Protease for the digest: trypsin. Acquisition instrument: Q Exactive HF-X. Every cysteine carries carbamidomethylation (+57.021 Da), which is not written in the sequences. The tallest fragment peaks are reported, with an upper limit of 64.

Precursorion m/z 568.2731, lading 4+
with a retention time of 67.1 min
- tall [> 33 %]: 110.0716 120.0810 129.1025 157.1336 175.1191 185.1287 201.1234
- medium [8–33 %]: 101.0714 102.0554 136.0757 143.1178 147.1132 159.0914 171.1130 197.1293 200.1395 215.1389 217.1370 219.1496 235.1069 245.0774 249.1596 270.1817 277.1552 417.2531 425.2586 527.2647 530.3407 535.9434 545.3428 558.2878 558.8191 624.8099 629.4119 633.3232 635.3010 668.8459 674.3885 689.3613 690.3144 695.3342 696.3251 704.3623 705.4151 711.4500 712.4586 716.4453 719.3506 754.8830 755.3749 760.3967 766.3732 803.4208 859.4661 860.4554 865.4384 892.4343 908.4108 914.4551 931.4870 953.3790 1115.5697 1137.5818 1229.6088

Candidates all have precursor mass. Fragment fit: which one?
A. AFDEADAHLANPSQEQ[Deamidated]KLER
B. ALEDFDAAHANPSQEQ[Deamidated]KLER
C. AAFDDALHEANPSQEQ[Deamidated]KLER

Answer: B, ALEDFDAAHANPSQEQ[Deamidated]KLER.

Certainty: high
Matched peaks: 101.0714 -> immonium Q, 102.0554 -> immonium E, 110.0716 -> immonium H, 120.0810 -> immonium F, 157.1336 -> a2, 175.1191 -> y1, 185.1287 -> b2, 417.2531 -> y3, 527.2647 -> y14+++, 545.3428 -> y4, 558.2878 -> y9++, 674.3885 -> y5, 719.3506 -> y12++, 754.8830 -> y13++, 803.4208 -> y6, 914.4551 -> y7-NH3, 931.4870 -> y7, 1115.5697 -> y9, 1229.6088 -> y10